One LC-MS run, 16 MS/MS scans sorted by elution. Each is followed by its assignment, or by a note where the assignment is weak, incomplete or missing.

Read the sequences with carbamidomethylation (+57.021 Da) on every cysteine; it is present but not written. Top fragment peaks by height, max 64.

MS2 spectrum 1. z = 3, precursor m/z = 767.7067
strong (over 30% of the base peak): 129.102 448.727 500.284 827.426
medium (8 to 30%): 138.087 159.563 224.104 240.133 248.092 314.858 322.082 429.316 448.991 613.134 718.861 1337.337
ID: KNQKPSQVNGAPGS(ph)PTEPAGQK as its M+1 isotope, probability 0.50 or KNQKPS(ph)QVNGAPGSPTEPAGQK as its M+1 isotope, probability 0.05
Fragment annotation, assuming the first:
138.087	y2++ +QK
500.284	y5 +PAG
827.426	y8 +PTE
129.102	y1-H2O
448.727	y9-H3PO4++
322.082	internal PGS(ph)

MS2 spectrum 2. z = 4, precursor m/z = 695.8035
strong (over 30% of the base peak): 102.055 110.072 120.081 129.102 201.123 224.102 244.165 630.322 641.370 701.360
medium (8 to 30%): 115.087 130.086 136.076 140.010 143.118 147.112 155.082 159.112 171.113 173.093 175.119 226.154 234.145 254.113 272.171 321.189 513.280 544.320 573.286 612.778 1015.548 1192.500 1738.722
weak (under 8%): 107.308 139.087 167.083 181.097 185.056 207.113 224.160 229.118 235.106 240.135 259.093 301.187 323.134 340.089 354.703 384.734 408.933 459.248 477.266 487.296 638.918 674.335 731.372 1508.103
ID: ATS(ph)PSSSVSGDFDDGHHSVSTPGPSRK as its M+1 isotope, probability 0.70
Fragment annotation:
147.112	y1 +K
487.296	y4 +PSR
544.320	y5 +G
641.370	y6 +P
321.189	y6++
1015.548	y10
173.093	b2 +AT
340.089	b3 +S(ph)
129.102	y1-H2O
130.086	y1-NH3
155.082	b2-H2O
110.072	immonium H
120.081	immonium F

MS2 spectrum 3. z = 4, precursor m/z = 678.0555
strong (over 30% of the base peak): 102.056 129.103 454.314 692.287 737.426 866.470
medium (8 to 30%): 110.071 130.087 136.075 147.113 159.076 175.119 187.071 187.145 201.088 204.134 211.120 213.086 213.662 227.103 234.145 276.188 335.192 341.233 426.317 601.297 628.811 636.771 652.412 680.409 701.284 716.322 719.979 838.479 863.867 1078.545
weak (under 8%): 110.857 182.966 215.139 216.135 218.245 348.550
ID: ARLLPEGEETLES(ph)DDEKDEHTSK as its M+1 isotope, probability 0.98
Fragment annotation:
147.113	y1 +K
234.145	y2 +S
335.192	y3 +T
601.297	y5 +EH
716.322	y6 +D
341.233	b3 +ARL
454.314	b4 +L
276.188	b5++ +P
680.409	b6 +E
737.426	b7 +G
866.470	b8 +E
129.103	y1-H2O
130.087	y1-NH3
216.135	y2-H2O
636.771	y11-H3PO4++
701.284	y12-H3PO4++
211.120	b2-NH3
1078.545	b10-H2O
426.317	a4
652.412	a6
838.479	a8
159.076	internal EG-CO
187.071	internal EG
187.145	internal TL-CO
215.139	internal TL
227.103	internal PE
102.056	immonium E
110.071	immonium H

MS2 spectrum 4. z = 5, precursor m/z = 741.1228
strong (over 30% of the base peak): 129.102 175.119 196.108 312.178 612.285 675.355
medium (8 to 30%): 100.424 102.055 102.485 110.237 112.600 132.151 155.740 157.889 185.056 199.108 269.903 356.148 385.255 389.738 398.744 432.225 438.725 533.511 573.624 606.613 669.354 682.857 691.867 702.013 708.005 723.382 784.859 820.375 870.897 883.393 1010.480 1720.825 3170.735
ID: KSS(ph)FNVSDVARPEAAGS(ph)PPEEGGCTEGTPAKDHR as its M+1 isotope, probability 0.25 or KSSFNVS(ph)DVARPEAAGS(ph)PPEEGGCTEGTPAKDHR as its M+1 isotope, probability 0.20 or KS(ph)SFNVSDVARPEAAGS(ph)PPEEGGCTEGTPAKDHR as its M+1 isotope, probability 0.10
Fragment annotation, assuming the first:
175.119	y1 +R
312.178	y2 +H
723.382	y6
870.897	y16++
784.859	b14++
820.375	b15++ +A
199.108	b2-NH3
432.225	b4-H3PO4
883.393	b17-H3PO4++
356.148	internal PEE
102.055	immonium E

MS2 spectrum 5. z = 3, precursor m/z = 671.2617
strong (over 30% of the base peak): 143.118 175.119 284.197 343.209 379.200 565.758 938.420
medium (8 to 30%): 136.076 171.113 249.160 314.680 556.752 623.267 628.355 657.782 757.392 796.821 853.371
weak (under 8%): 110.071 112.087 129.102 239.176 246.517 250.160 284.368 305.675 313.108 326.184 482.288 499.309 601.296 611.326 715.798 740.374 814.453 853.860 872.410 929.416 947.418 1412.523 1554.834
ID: unknown

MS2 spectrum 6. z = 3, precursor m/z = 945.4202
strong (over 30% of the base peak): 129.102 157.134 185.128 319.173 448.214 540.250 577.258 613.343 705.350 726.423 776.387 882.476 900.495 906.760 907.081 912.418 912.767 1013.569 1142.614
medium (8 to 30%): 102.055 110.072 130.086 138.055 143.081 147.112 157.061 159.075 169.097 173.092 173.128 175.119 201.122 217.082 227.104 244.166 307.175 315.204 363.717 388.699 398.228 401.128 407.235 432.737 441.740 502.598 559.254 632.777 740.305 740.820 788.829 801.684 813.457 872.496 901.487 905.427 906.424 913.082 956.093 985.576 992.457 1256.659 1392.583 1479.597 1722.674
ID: RASQGLLSSIENSES(ph)DSSEAKEEGSR as its M+1 isotope, probability 0.45 or RASQGLLSSIENS(ph)ESDSSEAKEEGSR as its M+1 isotope, probability 0.35 or RASQGLLSSIENSESDS(ph)SEAKEEGSR as its M+1 isotope, probability 0.10
Fragment annotation, assuming the first:
175.119	y1 +R
319.173	y3 +GS
448.214	y4 +E
577.258	y5 +E
705.350	y6 +K
776.387	y7 +A
388.699	y7++
905.427	y8 +E
992.457	y9 +S
540.250	y10++ +S
613.343	b6
307.175	b6++
726.423	b7 +L
363.717	b7++
813.457	b8 +S
407.235	b8++
900.495	b9 +S
1013.569	b10 +I
1142.614	b11 +E
1256.659	b12 +N
559.254	y5-H2O
1392.583	y13-H3PO4
1479.597	y14-H3PO4
740.305	y14-H3PO4++
1722.674	y16-H3PO4
398.228	b8-H2O++
882.476	b9-H2O
441.740	b9-H2O++
872.496	a9
985.576	a10
912.418	precursor-H3PO4+++
159.075	internal AS
173.128	internal LS-CO
201.122	internal LS
217.082	internal SE
102.055	immonium E
906.424	y8 isotope

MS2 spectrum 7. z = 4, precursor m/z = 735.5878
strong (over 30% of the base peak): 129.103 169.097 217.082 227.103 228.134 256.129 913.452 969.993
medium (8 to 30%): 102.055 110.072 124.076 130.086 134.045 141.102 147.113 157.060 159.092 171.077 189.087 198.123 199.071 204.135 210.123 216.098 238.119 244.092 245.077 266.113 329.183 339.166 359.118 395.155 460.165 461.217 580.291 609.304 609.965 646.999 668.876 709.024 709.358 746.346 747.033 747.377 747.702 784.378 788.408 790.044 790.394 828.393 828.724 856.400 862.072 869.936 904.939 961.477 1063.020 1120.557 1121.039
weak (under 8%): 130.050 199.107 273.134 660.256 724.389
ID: SS(ph)VTDENWLSPRPASGPSSRPTSPCGK as its M+2 isotope, probability 0.60 or S(ph)SVTDENWLSPRPASGPSSRPTSPCGK as its M+2 isotope, probability 0.35
Fragment annotation, assuming the first:
147.113	y1 +K
204.135	y2 +G
461.217	y4 +PC
746.346	y7 +PTS
869.936	y17++
580.291	y17+++
913.452	y18++ +S
609.304	y18+++
969.993	y19++ +L
646.999	y19+++
1063.020	y20++ +W
709.024	y20+++
747.033	y21+++ +N
790.044	y22+++ +E
828.393	y23+++ +D
862.072	y24+++ +T
129.103	y1-H2O
130.086	y1-NH3
266.113	y5-NH3++
904.939	y18-NH3++
961.477	y19-NH3++
157.060	b2-H3PO4
256.129	b3-H3PO4
216.098	internal ASG
359.118	internal DEN
460.165	internal TDEN
102.055	immonium E
159.092	immonium W
709.358	y20+++ isotope
828.724	y23+++ isotope

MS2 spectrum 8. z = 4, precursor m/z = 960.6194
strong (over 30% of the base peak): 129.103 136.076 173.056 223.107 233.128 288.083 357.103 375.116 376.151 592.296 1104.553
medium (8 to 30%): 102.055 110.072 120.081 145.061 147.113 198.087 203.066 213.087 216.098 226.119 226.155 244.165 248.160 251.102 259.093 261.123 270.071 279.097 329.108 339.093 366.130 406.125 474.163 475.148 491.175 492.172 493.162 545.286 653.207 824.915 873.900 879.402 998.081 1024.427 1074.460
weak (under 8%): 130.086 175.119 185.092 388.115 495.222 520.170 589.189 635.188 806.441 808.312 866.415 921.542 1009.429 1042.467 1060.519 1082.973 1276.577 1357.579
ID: DGDSYDPYDFS(ph)DTEEEM(ox)PQVHT(ph)PKTADSQETK as its M+1 isotope, probability 0.50 or DGDSYDPYDFSDT(ph)EEEM(ox)PQVHT(ph)PKTADSQETK as its M+1 isotope, probability 0.20 or DGDSYDPY(ph)DFSDTEEEM(ox)PQVHT(ph)PKTADSQETK as its M+1 isotope, probability 0.15
Fragment annotation, assuming the first:
147.113	y1 +K
248.160	y2 +T
592.296	y5 +SQE
879.402	y8 +TAD
1104.553	y10 +PK
873.900	y15++
173.056	b2 +DG
288.083	b3 +D
375.116	b4 +S
653.207	b6 +YD
129.103	y1-H2O
130.086	y1-NH3
824.915	y15-H3PO4++
270.071	b3-H2O
357.103	b4-H2O
520.170	b5-H2O
635.188	b6-H2O
145.061	a2
185.092	internal DP-CO
198.087	internal SQ-H2O
203.066	internal DS
213.087	internal DP
216.098	internal SQ
223.107	internal SY-CO
226.119	internal PQ
226.155	internal PK
233.128	internal PY-CO
251.102	internal SY
259.093	internal EE
261.123	internal PY
279.097	internal YD
366.130	internal DSY
376.151	internal YDP
491.175	internal DPYD
102.055	immonium E
110.072	immonium H
120.081	immonium F
136.076	immonium Y

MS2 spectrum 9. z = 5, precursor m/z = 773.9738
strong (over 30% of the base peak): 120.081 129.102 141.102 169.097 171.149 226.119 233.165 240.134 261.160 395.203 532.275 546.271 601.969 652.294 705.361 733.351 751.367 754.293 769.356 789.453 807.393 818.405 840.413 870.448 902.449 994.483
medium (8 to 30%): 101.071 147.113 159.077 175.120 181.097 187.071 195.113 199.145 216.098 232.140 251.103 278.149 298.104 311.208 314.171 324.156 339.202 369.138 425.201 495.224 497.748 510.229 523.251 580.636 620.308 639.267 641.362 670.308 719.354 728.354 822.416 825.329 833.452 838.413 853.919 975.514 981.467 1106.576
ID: IFPPETSAS(ph)VAATPPPSTASAPAAVNSSASADKPLSNM(ox)K as its M+2 isotope, probability 0.30 or IFPPETS(ph)ASVAATPPPSTASAPAAVNSSASADKPLSNM(ox)K as its M+2 isotope, probability 0.25 or IFPPETSASVAAT(ph)PPPSTASAPAAVNSSASADKPLSNM(ox)K as its M+2 isotope, probability 0.20 or IFPPET(ph)SASVAATPPPSTASAPAAVNSSASADKPLSNM(ox)K as its M+2 isotope, probability 0.10
Fragment annotation, assuming the first:
147.113	y1 +K
495.224	y4 +SNM(ox)
705.361	y6 +PL
833.452	y7 +K
733.351	y14++
818.405	y16++ +AV
853.919	y17++ +A
902.449	y18++ +P
601.969	y18+++
261.160	b2 +IF
129.102	y1-H2O
641.362	y6-CH4SO
870.448	y18-CH4SO++
233.165	a2
240.134	internal APA
324.156	internal PPE
339.202	internal PAAV
425.201	internal PPET
120.081	immonium F

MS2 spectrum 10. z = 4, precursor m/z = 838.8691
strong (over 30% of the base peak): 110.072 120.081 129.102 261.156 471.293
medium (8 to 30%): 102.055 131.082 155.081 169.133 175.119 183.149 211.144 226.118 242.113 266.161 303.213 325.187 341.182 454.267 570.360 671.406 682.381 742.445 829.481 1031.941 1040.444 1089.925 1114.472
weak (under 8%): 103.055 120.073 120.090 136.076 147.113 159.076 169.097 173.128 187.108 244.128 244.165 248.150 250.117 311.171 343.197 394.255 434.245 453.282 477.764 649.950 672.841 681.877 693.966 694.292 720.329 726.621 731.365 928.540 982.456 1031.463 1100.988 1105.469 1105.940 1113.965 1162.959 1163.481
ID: HKKPVNYSQFDHS(ph)DS(ph)DDDFVSATVPLNK as its M+2 isotope, probability 0.70 or HKKPVNYS(ph)QFDHS(ph)DSDDDFVSATVPLNK as its M+2 isotope, probability 0.05 or HKKPVNYS(ph)QFDHSDS(ph)DDDFVSATVPLNK as its M+2 isotope, probability 0.05
Fragment annotation, assuming the first:
147.113	y1 +K
261.156	y2 +N
131.082	y2++
471.293	y4 +PL
570.360	y5 +V
671.406	y6 +T
742.445	y7 +A
829.481	y8 +S
928.540	y9 +V
266.161	b2 +HK
394.255	b3 +K
434.245	b7++
477.764	b8++ +S
672.841	b11++ +QFD
129.102	y1-H2O
244.128	y2-NH3
453.282	y4-H2O
454.267	y4-NH3
248.150	b2-H2O
1162.959	b19-H3PO4++
159.076	internal SA
169.097	internal VS-H2O
183.149	internal PL-CO
187.108	internal VS
211.144	internal PL
311.171	internal PVN
325.187	internal PLN
110.072	immonium H
120.081	immonium F
136.076	immonium Y

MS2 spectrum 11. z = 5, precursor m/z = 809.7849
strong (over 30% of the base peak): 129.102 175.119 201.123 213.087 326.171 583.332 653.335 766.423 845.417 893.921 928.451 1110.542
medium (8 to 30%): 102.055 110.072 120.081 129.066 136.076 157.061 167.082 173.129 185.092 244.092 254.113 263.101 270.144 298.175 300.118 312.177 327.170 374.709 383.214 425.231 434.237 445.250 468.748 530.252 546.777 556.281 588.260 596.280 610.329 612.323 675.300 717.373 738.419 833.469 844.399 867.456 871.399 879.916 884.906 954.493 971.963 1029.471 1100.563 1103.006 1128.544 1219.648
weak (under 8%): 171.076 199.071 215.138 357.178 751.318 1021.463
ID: RPPSQSLTSSSLSSPDIFDSPS(ph)PEEDKEEHISLAHR as its M+2 isotope, probability 0.90
Fragment annotation:
175.119	y1 +R
312.177	y2 +H
383.214	y3 +A
583.332	y5 +SL
833.469	y7 +HI
1219.648	y10 +KEE
610.329	y10++
845.417	y14++
653.335	b6
327.170	b6++
766.423	b7 +L
867.456	b8 +T
434.237	b8++
954.493	b9 +S
1128.544	b11 +SS
879.916	y15-H3PO4++
928.451	y16-H3PO4++
971.963	y17-H3PO4++
1029.471	y18-H3PO4++
1103.006	y19-H3PO4++
374.709	b7-H2O++
425.231	b8-H2O++
468.748	b9-H2O++
1110.542	b11-H2O
556.281	b11-NH3++
612.323	b12-H2O++
738.419	a7
1100.563	a11
167.082	internal PS-H2O
173.129	internal SL-CO
185.092	internal PS
201.123	internal SL
213.087	internal PD
215.138	internal LT
263.101	internal FD
300.118	internal SPD
326.171	internal PDI
588.260	internal PDIFD
675.300	internal PDIFDS
102.055	immonium E
110.072	immonium H
120.081	immonium F

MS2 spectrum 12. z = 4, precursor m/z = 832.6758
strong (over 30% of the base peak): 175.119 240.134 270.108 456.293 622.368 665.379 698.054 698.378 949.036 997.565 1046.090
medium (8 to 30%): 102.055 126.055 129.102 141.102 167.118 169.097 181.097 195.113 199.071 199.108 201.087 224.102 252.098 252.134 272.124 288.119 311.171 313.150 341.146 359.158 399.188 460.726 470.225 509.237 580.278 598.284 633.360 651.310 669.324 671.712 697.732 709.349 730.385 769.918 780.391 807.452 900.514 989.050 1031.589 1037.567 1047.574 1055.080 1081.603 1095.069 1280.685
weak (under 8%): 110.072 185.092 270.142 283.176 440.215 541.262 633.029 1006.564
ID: ESAAPAAAPTAEAPPPSVVTRPEPQALPS(ph)PAIR as its M+1 isotope, probability 0.90
Fragment annotation:
175.119	y1 +R
456.293	y4 +PAI
1095.069	y20++
730.385	y20+++
288.119	b3 +ESA
359.158	b4 +A
598.284	b7 +PAA
669.324	b8 +A
622.368	y6-H3PO4
1031.589	y10-H3PO4
807.452	y15-H3PO4++
900.514	y17-H3PO4++
949.036	y18-H3PO4++
997.565	y19-H3PO4++
1046.090	y20-H3PO4++
1081.603	y21-H3PO4++
1280.685	y25-H3PO4++
199.071	b2-H2O
270.108	b3-H2O
341.146	b4-H2O
509.237	b6-H2O
580.278	b7-H2O
651.310	b8-H2O
102.055	a1
141.102	internal AP-CO
167.118	internal PP-CO
169.097	internal AP
181.097	internal PT-H2O
185.092	internal PS
195.113	internal PP
199.108	internal PT
201.087	internal AE
240.134	internal AAP
252.134	internal APT-H2O
270.142	internal APT
272.124	internal AEA
311.171	internal AAPA
399.188	internal PTAE
470.225	internal PTAEA

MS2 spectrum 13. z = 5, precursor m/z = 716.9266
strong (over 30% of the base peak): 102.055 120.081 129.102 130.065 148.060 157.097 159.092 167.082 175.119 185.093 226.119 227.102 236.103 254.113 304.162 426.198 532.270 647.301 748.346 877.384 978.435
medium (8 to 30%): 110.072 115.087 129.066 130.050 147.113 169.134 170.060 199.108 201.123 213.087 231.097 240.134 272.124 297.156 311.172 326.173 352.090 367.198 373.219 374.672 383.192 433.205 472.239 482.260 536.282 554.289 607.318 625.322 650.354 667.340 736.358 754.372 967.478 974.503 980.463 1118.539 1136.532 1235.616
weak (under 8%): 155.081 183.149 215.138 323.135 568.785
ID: EAKPGAAEPEVGVPSSLS(ph)PSSPSSSWTETDVEER as its M+1 isotope, probability 0.35 or EAKPGAAEPEVGVPSSLSPSS(ph)PSSSWTETDVEER as its M+1 isotope, probability 0.20 or EAKPGAAEPEVGVPS(ph)SLSPSSPSSSWTETDVEER as its M+1 isotope, probability 0.10 or EAKPGAAEPEVGVPSS(ph)LSPSSPSSSWTETDVEER as its M+1 isotope, probability 0.10
Fragment annotation, assuming the first:
175.119	y1 +R
304.162	y2 +E
433.205	y3 +E
532.270	y4 +V
647.301	y5 +D
748.346	y6 +T
374.672	y6++
877.384	y7 +E
978.435	y8 +T
554.289	b6
625.322	b7 +A
754.372	b8 +E
980.463	b10 +PE
568.785	b12++ +VG
1235.616	b13 +V
311.172	b3-H2O
536.282	b6-H2O
607.318	b7-H2O
736.358	b8-H2O
1118.539	b12-H2O
102.055	a1
129.066	internal GA
129.102	internal VG-CO
155.081	internal PG
157.097	internal VG
167.082	internal PS-H2O
185.093	internal PS
199.108	internal EP-CO
201.123	internal SL
213.087	internal TE-H2O
226.119	internal PGA
227.102	internal EP
231.097	internal TE
254.113	internal AAE-H2O
272.124	internal AAE
297.156	internal PGAA
352.090	internal S(ph)PS
383.192	internal PEVG
426.198	internal PGAAE
482.260	internal PEVGV
159.092	immonium W

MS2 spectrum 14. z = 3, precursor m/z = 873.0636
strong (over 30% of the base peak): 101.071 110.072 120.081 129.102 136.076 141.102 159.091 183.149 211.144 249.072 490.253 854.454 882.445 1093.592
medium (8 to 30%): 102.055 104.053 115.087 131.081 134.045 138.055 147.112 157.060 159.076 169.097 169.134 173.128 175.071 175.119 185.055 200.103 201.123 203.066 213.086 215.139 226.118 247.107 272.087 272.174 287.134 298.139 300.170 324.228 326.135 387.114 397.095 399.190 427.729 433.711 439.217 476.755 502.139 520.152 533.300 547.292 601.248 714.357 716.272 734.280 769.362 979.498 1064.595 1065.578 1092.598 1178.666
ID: IWEREPAPLLSAQYETLS(ph)DSDD as its M+2 isotope, probability 0.50 or IWEREPAPLLS(ph)AQYETLSDSDD as its M+2 isotope, probability 0.20 or IWEREPAPLLSAQYETLSDS(ph)DD as its M+2 isotope, probability 0.10 or IWEREPAPLLSAQYET(ph)LSDSDD as its M+2 isotope, probability 0.05
Fragment annotation, assuming the first:
134.045	y1 +D
249.072	y2 +D
300.170	b2 +IW
714.357	b5 +ERE
882.445	b7 +PA
979.498	b8 +P
490.253	b8++
520.152	y5-H3PO4
734.280	y7-H3PO4
272.174	a2
854.454	a7
287.134	internal SAQ
298.139	internal EPA
324.228	internal PLL
101.071	immonium Q
102.055	immonium E
136.076	immonium Y
159.091	immonium W

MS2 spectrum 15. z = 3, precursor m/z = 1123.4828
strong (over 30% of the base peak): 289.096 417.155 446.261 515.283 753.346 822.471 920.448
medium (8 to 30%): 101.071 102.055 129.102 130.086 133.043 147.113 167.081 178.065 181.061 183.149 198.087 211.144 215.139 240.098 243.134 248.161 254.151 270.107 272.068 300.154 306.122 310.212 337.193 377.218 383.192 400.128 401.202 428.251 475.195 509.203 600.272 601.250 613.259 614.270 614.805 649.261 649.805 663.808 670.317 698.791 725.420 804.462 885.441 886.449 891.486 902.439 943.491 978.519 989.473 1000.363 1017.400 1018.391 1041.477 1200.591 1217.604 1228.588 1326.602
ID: CQQPRT(ph)PS(ph)PLVLEGTIEQSS(ph)PPLS(ph)PTTK, probability 0.90 or CQQPRT(ph)PS(ph)PLVLEGTIEQS(ph)SPPLS(ph)PTTK, probability 0.05
Fragment annotation, assuming the first:
147.113	y1 +K
248.161	y2 +T
446.261	y4 +PT
613.259	y5 +S(ph)
920.448	y8 +PPL
289.096	b2 +CQ
417.155	b3 +Q
129.102	y1-H2O
130.086	y1-NH3
428.251	y4-H2O
515.283	y5-H3PO4
725.420	y7-H3PO4
822.471	y8-H3PO4
902.439	y8-H2O
989.473	y9-H3PO4
272.068	b2-NH3
400.128	b3-NH3
753.346	b6-H3PO4
1017.400	b8-H3PO4
509.203	b8-H3PO4++
614.270	b10-H3PO4++
1326.602	b11-H3PO4
663.808	b11-H3PO4++
133.043	a1
183.149	internal PL-CO
211.144	internal PL
215.139	internal TI
243.134	internal LE
300.154	internal LEG
310.212	internal PLV
401.202	internal LEGT
475.195	internal PS(ph)PL
101.071	immonium Q
102.055	immonium E

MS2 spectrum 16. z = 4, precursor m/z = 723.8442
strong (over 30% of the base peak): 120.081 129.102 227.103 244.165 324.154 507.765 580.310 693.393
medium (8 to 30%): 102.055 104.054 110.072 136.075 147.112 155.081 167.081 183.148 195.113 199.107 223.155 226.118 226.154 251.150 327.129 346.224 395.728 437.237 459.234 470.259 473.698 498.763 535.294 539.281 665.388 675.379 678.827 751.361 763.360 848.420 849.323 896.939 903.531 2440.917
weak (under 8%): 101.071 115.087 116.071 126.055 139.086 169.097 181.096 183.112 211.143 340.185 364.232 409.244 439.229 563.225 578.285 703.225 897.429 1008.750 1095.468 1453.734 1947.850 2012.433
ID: HLLTDLPLPPELPGGDLS(ph)PPDS(ph)PEPK as its M+1 isotope, probability 0.90
Fragment annotation:
147.112	y1 +K
244.165	y2 +P
470.259	y4 +PE
473.698	y8++
251.150	b2 +HL
364.232	b3 +L
580.310	b5 +TD
693.393	b6 +L
395.728	b7++ +P
903.531	b8 +L
129.102	y1-H2O
226.154	y2-H2O
539.281	y5-H3PO4
751.361	y7-H3PO4
848.420	y8-H3PO4
346.224	b3-H2O
675.379	b6-H2O
223.155	a2
155.081	internal PG
183.148	internal LP-CO
195.113	internal PP
199.107	internal PE-CO
211.143	internal LP
227.103	internal PE
324.154	internal PPE
327.129	internal PGGD
340.185	internal PEL
437.237	internal LPPE
102.055	immonium E
110.072	immonium H

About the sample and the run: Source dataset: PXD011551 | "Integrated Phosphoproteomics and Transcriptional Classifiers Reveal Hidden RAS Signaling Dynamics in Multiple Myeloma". Sample from Homo sapiens. Conditions of this sample: health: multiple myeloma; strain: MM.1S; extract: phosphopeptide enrichment (Fe3+-IMAC). The digesting enzyme was trypsin. Precursors were fragmented using HCD; instrument: Q Exactive Plus.